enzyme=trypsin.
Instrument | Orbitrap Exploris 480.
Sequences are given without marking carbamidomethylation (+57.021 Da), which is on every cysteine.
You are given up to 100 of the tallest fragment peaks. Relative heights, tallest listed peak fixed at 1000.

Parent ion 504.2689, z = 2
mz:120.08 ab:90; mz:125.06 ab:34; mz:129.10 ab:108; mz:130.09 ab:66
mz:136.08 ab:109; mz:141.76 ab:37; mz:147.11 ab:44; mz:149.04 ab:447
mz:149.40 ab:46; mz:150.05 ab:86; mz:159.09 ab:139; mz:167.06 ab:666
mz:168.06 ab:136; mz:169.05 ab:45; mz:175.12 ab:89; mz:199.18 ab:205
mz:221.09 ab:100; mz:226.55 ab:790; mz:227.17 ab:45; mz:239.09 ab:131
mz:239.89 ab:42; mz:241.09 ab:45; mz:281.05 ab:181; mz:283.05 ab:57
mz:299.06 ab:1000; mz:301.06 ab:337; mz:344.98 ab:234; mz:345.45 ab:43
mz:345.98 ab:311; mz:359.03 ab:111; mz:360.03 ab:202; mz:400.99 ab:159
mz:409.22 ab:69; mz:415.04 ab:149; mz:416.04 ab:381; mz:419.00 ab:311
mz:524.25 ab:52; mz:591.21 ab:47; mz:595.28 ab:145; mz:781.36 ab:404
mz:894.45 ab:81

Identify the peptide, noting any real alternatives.
ILWADYAR, 99%

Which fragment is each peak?
Imm-Y (136.08), Imm-W (159.09), y1 (175.12), a2 (199.18), y3 (409.22), y4 (524.25), y5 (595.28), y6 (781.36), y7 (894.45)